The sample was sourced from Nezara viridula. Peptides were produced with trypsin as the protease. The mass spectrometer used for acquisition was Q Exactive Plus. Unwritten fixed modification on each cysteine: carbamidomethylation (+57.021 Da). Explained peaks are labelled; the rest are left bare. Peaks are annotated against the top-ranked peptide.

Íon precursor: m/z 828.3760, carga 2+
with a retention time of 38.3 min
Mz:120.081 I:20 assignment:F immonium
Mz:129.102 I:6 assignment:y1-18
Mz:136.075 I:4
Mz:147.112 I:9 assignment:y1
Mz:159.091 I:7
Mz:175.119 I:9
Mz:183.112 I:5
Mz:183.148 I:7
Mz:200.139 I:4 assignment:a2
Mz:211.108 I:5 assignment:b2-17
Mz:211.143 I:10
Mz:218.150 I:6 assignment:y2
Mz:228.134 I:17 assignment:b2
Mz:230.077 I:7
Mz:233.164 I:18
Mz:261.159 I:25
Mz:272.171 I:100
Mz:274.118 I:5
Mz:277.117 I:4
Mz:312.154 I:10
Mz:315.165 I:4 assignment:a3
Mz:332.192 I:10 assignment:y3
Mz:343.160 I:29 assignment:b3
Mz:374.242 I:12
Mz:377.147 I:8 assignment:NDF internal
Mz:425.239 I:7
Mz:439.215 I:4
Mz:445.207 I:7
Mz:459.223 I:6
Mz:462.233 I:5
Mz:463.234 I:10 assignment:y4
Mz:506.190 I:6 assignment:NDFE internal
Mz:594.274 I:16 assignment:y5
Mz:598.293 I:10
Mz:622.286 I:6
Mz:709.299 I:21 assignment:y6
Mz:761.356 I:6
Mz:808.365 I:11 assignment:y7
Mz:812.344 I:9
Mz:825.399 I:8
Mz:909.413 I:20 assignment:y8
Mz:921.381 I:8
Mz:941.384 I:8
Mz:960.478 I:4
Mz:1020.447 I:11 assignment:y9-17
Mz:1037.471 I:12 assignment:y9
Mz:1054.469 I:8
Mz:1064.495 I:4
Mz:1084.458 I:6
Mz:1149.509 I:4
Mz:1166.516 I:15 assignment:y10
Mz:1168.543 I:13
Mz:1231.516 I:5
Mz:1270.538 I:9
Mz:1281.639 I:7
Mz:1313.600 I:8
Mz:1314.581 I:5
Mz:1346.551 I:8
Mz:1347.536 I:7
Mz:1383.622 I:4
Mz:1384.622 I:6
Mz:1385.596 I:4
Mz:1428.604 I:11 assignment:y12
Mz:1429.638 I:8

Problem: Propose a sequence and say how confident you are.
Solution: INDFEQTVDMMNAK - 99%
Probable co-eluting peptide: LPVDFYCYPNDPR, 2+, precursor 828.38. Ions: y1 175.119, b2 211.143, y2 272.171, b4 425.239, y5 598.293, y6 761.356, y7 921.381, y9 1231.516, y10 1346.551